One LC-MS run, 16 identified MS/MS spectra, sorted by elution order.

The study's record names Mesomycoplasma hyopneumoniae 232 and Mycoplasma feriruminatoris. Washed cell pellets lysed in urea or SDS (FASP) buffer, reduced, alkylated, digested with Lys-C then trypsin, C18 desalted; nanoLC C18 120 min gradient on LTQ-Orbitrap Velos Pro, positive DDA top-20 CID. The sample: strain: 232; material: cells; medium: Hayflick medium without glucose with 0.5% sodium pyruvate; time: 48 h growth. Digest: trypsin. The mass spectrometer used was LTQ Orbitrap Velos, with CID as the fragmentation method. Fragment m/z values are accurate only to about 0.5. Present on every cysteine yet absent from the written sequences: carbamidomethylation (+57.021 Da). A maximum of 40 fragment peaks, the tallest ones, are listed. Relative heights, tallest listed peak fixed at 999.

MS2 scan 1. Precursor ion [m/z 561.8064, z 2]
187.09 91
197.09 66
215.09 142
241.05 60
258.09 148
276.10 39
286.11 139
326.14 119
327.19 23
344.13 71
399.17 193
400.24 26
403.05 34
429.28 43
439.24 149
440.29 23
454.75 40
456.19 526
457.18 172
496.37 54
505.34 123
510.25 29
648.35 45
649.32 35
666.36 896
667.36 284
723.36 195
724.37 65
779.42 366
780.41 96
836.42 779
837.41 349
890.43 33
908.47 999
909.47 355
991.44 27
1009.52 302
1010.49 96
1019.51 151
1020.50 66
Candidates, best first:
1. ITEINLYEK [very high]
PTMs: none
Interpreted peaks: a2 = 187.09 | b2-H2O = 197.09 | b2 = 215.09 | y2-H2O = 258.09 | y2 = 276.10 | b3-H2O = 326.14 | b3 = 344.13 | a4 = 429.28 | y3 = 439.24 | y3 isotope = 440.29 | y7^2+ = 454.75 | y8-H2O^2+ = 496.37 | y8^2+ = 505.34 | y5-H2O = 648.35 | y5 = 666.36 | y6 = 779.42 | y6 isotope = 780.41 | y7-H2O = 890.43 | y7 = 908.47 | y7 isotope = 909.47 | y8-H2O = 991.44 | y8 = 1009.52 | y8 isotope = 1010.49

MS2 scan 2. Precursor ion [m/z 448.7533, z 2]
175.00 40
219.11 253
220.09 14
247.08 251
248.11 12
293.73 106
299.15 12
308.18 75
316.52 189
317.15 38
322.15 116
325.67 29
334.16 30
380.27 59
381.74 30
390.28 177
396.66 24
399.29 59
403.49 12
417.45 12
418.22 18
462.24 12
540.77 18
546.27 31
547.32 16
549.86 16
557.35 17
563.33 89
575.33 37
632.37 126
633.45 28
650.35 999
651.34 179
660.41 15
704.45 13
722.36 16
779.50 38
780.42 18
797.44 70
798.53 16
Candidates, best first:
1. VFSQIFR [very high]
PTMs: none
Interpreted peaks: y1 = 175.00 | a2 = 219.11 | b2 = 247.08 | y2 = 322.15 | y5^2+ = 325.67 | b3 = 334.16 | y6-H2O^2+ = 390.28 | y6^2+ = 399.29 | b4 = 462.24 | y4-NH3 = 546.27 | y4 = 563.33 | b5 = 575.33 | y5-H2O = 632.37 | y5-H2O isotope = 633.45 | y5 = 650.35 | y5 isotope = 651.34 | b6 = 722.36 | y6-H2O = 779.50 | y6 = 797.44 | y6 isotope = 798.53

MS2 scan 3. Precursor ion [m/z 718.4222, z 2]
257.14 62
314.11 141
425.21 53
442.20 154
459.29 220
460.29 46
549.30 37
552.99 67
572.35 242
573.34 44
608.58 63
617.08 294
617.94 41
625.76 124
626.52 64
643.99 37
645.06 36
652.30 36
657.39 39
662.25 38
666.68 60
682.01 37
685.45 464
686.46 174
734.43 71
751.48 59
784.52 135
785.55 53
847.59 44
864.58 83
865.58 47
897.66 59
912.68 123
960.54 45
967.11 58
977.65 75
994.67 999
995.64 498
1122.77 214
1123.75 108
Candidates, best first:
1. NAQQPLVIIGGGIR [very high]
PTMs: none
Interpreted peaks: b3 = 314.11 | b4-NH3 = 425.21 | b4 = 442.20 | y5 = 459.29 | y5 isotope = 460.29 | y6 = 572.35 | y6 isotope = 573.34 | y12^2+ = 625.76 | b6 = 652.30 | y7 = 685.45 | y7 isotope = 686.46 | b7-NH3 = 734.43 | b7 = 751.48 | y8 = 784.52 | y8 isotope = 785.55 | b8-NH3 = 847.59 | b8 = 864.58 | b8 isotope = 865.58 | y9 = 897.66 | b9-NH3 = 960.54 | y10 = 994.67 | y10 isotope = 995.64 | y11 = 1122.77 | y11 isotope = 1123.75

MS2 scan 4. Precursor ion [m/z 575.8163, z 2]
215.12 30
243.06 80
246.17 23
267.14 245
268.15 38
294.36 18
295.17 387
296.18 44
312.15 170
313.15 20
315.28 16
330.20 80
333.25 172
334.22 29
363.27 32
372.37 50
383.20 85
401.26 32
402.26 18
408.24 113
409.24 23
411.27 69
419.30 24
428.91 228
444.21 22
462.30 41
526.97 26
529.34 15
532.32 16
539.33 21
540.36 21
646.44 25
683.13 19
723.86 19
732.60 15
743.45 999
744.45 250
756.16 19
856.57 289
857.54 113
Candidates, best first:
1. FFLPNIQSGK [very high]
PTMs: none
Interpreted peaks: a2 = 267.14 | b2 = 295.17 | y7-H2O^2+ = 363.27 | y7^2+ = 372.37 | y4-H2O = 401.26 | b3 = 408.24 | b3 isotope = 409.24 | y4 = 419.30 | y8^2+ = 428.91 | y6 = 646.44 | y7 = 743.45 | y7 isotope = 744.45 | y8 = 856.57 | y8 isotope = 857.54

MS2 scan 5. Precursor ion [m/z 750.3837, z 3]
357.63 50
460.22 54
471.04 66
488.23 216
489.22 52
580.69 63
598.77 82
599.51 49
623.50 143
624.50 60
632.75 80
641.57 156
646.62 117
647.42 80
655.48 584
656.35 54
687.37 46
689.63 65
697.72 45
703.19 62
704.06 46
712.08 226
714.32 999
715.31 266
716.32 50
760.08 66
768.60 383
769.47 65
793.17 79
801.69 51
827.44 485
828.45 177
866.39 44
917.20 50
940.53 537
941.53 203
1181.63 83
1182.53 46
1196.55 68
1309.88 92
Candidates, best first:
1. KLFAYQSDENIILPEDPEK [high]
PTMs: none
Interpreted peaks: y6^2+ = 357.63 | b4 = 460.22 | y4 = 488.23 | y4 isotope = 489.22 | b10^2+ = 598.77 | b5 = 623.50 | b5 isotope = 624.50 | b11-H2O^2+ = 646.62 | b11^2+ = 655.48 | b12^2+ = 712.08 | y6 = 714.32 | y6 isotope = 715.31 | b13^2+ = 768.60 | y7 = 827.44 | y7 isotope = 828.45 | y8 = 940.53 | y8 isotope = 941.53 | b10 = 1196.55

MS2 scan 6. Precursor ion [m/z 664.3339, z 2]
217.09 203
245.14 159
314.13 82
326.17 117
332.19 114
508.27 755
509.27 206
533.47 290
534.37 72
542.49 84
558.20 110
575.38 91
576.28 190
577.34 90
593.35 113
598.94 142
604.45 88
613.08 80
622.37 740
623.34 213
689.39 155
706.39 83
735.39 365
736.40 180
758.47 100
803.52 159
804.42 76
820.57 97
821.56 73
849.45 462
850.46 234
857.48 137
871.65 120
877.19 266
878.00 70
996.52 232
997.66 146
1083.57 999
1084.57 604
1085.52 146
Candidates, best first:
1. MLSFNLNPYTK [high]
PTMs: none
Interpreted peaks: a2 = 217.09 | b2 = 245.14 | b3-H2O = 314.13 | b3 = 332.19 | y4 = 508.27 | y4 isotope = 509.27 | y9-H2O^2+ = 533.47 | y9^2+ = 542.49 | b5-NH3 = 576.28 | b5-NH3 isotope = 577.34 | b5 = 593.35 | y10^2+ = 598.94 | y5 = 622.37 | y5 isotope = 623.34 | b6-NH3 = 689.39 | b6 = 706.39 | y6 = 735.39 | y6 isotope = 736.40 | y7 = 849.45 | y7 isotope = 850.46 | y8 = 996.52 | y8 isotope = 997.66 | y9 = 1083.57 | y9 isotope = 1084.57

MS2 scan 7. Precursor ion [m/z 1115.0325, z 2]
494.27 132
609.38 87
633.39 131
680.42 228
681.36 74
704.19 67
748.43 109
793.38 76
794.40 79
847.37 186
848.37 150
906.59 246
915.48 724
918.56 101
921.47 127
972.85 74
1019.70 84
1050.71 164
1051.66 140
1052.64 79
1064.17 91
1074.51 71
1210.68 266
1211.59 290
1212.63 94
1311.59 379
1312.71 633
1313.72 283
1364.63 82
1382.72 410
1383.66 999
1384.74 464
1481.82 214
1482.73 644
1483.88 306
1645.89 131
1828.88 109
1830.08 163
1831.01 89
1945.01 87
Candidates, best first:
1. WVDPSYVATCEQIADLAYK [very high]
PTMs: only the fixed ones
Interpreted peaks: y4 = 494.27 | y5 = 609.38 | y6 = 680.42 | y6 isotope = 681.36 | b6 = 748.43 | y7 = 793.38 | b7 = 847.37 | b8 = 918.56 | y8 = 921.47 | y17^2+ = 972.85 | b9 = 1019.70 | y9 = 1050.71 | y10 = 1210.68 | y11 = 1311.59 | y12-H2O = 1364.63 | y12 = 1382.72 | y13 = 1481.82 | y16 = 1828.88

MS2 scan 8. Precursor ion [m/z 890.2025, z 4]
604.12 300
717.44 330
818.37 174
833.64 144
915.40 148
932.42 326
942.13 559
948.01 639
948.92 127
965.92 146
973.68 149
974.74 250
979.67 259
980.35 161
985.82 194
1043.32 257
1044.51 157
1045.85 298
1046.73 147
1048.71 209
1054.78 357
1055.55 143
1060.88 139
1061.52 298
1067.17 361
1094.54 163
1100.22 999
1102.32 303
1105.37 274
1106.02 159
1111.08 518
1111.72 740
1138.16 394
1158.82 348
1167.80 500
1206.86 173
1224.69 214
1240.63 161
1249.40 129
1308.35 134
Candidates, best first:
1. ILTSPNVVIVFHQPNCGACILYENTIDEVNK [high]
PTMs: only the fixed ones
Interpreted peaks: y5 = 604.12 | y6 = 717.44 | y7 = 818.37 | y8-NH3 = 915.40 | y8 = 932.42 | b18^2+ = 974.74 | y27^3+ = 1048.71 | b19^2+ = 1054.78 | y9 = 1061.52 | b20^2+ = 1111.08 | b21-H2O^2+ = 1158.82 | b21^2+ = 1167.80 | y10 = 1224.69 | b22^2+ = 1249.40

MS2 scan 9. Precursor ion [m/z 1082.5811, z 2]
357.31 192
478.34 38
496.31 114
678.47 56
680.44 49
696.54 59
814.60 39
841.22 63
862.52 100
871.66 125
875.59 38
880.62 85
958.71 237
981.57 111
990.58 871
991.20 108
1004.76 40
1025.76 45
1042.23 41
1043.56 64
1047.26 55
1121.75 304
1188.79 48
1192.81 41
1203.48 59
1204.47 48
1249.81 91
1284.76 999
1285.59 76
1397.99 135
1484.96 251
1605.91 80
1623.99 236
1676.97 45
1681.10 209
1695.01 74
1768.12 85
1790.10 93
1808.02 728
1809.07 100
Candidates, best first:
1. ALPDSPVSIYYSGGSSLIPIK [very high]
PTMs: none
Interpreted peaks: y3 = 357.31 | b7 = 680.44 | y8 = 814.60 | y16^2+ = 841.22 | b9-H2O = 862.52 | y9 = 871.66 | y17-H2O^2+ = 875.59 | b9 = 880.62 | y10 = 958.71 | y19-H2O^2+ = 981.57 | y19^2+ = 990.58 | b10-H2O = 1025.76 | b10 = 1043.56 | y20^2+ = 1047.26 | y11 = 1121.75 | b11-H2O = 1188.79 | y12 = 1284.76 | y12 isotope = 1285.59 | y13 = 1397.99 | y14 = 1484.96 | b17-H2O = 1676.97 | y16 = 1681.10 | b17 = 1695.01 | y17 = 1768.12 | b18-H2O = 1790.10 | b18 = 1808.02 | b18 isotope = 1809.07

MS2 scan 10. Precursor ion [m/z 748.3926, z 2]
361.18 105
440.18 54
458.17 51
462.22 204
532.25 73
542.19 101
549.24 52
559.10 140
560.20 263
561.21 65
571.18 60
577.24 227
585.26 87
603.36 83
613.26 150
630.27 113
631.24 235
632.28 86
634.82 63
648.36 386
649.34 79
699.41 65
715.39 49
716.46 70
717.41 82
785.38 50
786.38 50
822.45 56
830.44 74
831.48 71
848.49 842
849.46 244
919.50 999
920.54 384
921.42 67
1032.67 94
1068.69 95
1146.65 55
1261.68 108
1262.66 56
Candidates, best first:
1. SFDNLALSWTTIK [very high]
PTMs: none
Interpreted peaks: y3 = 361.18 | y4 = 462.22 | a5 = 549.24 | b5-H2O = 559.10 | b5-NH3 = 560.20 | b5-NH3 isotope = 561.21 | b5 = 577.24 | b6-H2O = 630.27 | b6-NH3 = 631.24 | b6-NH3 isotope = 632.28 | y5 = 648.36 | y5 isotope = 649.34 | y6-H2O = 717.41 | y7 = 848.49 | y7 isotope = 849.46 | y8 = 919.50 | y8 isotope = 920.54 | y9 = 1032.67 | y10 = 1146.65 | y11 = 1261.68 | y11 isotope = 1262.66

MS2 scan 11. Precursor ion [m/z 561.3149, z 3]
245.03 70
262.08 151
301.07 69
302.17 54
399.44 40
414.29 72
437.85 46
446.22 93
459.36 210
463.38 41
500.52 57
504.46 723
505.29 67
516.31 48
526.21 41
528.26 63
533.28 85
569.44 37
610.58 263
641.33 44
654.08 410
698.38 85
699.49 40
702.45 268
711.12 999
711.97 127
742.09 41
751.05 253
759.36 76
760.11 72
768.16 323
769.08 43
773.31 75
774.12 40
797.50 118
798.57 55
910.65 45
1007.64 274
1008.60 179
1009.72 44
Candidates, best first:
1. FNNSVIPIVEFFKK [very high]
PTMs: none
Interpreted peaks: b2-NH3 = 245.03 | b2 = 262.08 | y6^2+ = 399.44 | b4-NH3 = 446.22 | b4 = 463.38 | y8^2+ = 504.46 | y4 = 569.44 | y10^2+ = 610.58 | y11^2+ = 654.08 | y5 = 698.38 | y5 isotope = 699.49 | y12^2+ = 711.12 | y13^2+ = 768.16 | y6 = 797.50 | y6 isotope = 798.57 | y7 = 910.65 | y8 = 1007.64 | y8 isotope = 1008.60

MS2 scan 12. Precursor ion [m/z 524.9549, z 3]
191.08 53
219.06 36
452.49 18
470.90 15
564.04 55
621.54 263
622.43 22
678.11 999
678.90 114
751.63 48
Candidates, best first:
1. AFIDWLQGLERPK [high]
PTMs: none
Interpreted peaks: a2 = 191.08 | b2 = 219.06 | y9^2+ = 564.04 | y10^2+ = 621.54 | y11^2+ = 678.11 | y12^2+ = 751.63

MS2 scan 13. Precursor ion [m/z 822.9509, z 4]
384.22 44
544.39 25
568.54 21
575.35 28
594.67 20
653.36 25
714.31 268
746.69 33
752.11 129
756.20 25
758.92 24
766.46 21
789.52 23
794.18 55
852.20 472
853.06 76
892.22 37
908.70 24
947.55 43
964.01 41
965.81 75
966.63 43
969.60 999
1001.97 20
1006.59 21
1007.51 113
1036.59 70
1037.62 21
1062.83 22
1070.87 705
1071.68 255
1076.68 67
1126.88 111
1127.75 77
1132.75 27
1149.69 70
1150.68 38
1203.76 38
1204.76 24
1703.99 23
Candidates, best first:
1. GNVIPENVNVLPINIPIGTQFSHAAGIAYAAK [high]
PTMs: none
Interpreted peaks: b4 = 384.22 | y17^3+ = 568.54 | y21^3+ = 714.31 | y22^3+ = 752.11 | y17^2+ = 852.20 | y18^2+ = 908.70 | y19^2+ = 965.81 | b10 = 1036.59 | b10 isotope = 1037.62 | y21^2+ = 1070.87 | y22^2+ = 1126.88 | b11-NH3 = 1132.75 | b11 = 1149.69 | b11 isotope = 1150.68

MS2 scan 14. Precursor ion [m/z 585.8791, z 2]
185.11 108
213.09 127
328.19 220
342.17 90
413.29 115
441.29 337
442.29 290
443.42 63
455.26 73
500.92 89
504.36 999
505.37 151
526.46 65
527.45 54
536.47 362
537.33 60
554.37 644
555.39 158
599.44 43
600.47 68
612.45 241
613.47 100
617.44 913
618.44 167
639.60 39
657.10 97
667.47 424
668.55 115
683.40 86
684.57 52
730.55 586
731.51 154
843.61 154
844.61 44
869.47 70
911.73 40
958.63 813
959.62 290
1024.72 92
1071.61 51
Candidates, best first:
1. VIDLLIPFIK [very high]
PTMs: none
Interpreted peaks: a2 = 185.11 | b2 = 213.09 | b3 = 328.19 | a4 = 413.29 | b4 = 441.29 | y4 = 504.36 | y4 isotope = 505.37 | a5 = 526.46 | y9^2+ = 536.47 | b5 = 554.37 | b5 isotope = 555.39 | y5-H2O = 599.44 | y5-NH3 = 600.47 | y5 = 617.44 | y5 isotope = 618.44 | a6 = 639.60 | b6 = 667.47 | b6 isotope = 668.55 | y6 = 730.55 | y6 isotope = 731.51 | y7 = 843.61 | y7 isotope = 844.61 | b8 = 911.73 | y8 = 958.63 | y8 isotope = 959.62 | b9 = 1024.72 | y9 = 1071.61

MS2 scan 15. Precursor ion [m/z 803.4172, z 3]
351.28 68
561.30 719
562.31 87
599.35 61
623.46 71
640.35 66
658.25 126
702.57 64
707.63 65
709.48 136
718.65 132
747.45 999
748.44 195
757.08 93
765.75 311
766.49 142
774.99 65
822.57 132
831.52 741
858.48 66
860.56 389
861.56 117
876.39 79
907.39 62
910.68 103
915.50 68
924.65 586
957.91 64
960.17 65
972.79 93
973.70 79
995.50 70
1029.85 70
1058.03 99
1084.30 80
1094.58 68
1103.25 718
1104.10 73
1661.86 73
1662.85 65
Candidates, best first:
1. LQSISESLNSSSDSLLWPLFGK [high]
PTMs: none
Interpreted peaks: y3 = 351.28 | y5 = 561.30 | y5 isotope = 562.31 | b6-H2O = 640.35 | b6 = 658.25 | b14-H2O^2+ = 709.48 | b14^2+ = 718.65 | y6 = 747.45 | y6 isotope = 748.44 | b15-H2O^2+ = 765.75 | b15^2+ = 774.99 | b16-H2O^2+ = 822.57 | b16^2+ = 831.52 | b8 = 858.48 | y7 = 860.56 | y7 isotope = 861.56 | y16^2+ = 876.39 | b17-H2O^2+ = 915.50 | b17^2+ = 924.65 | b18^2+ or b9 = 972.79 | b19^2+ = 1029.85 | y20^2+ = 1084.30 | b20^2+ = 1103.25 | b16 = 1661.86 | b16 isotope = 1662.85

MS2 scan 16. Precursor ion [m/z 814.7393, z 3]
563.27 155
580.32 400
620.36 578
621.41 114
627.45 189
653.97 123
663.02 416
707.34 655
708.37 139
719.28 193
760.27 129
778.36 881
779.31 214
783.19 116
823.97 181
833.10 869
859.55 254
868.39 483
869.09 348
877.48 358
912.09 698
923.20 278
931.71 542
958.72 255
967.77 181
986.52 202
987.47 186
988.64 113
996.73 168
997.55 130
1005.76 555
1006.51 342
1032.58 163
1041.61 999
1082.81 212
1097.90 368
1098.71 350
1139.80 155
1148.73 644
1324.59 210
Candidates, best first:
1. M(ox)LTFAPNFGEEALQVASGMALTK [high]
PTMs: oxidation on M1
Interpreted peaks: y5 = 563.27 | b5 = 580.32 | y6 = 620.36 | y6 isotope = 621.41 | b11^2+ = 627.45 | b12-H2O^2+ = 653.97 | b12^2+ = 663.02 | y7 = 707.34 | y7 isotope = 708.37 | b13^2+ = 719.28 | y8 = 778.36 | y8 isotope = 779.31 | b14^2+ = 783.19 | b15-H2O^2+ = 823.97 | b15^2+ = 833.10 | b16-H2O^2+ or y9-H2O = 859.55 | b16^2+ = 868.39 | y9 = 877.48 | b17^2+ = 912.09 | y18-H2O^2+ = 923.20 | b18-H2O^2+ or y18^2+ = 931.71 | y19-H2O^2+ = 958.72 | y19^2+ = 967.77 | b19^2+ or y10 = 1005.76 | b21^2+ = 1097.90 | b22-H2O^2+ or y22-NH3^2+ = 1139.80 | b22^2+ = 1148.73 | b12 = 1324.59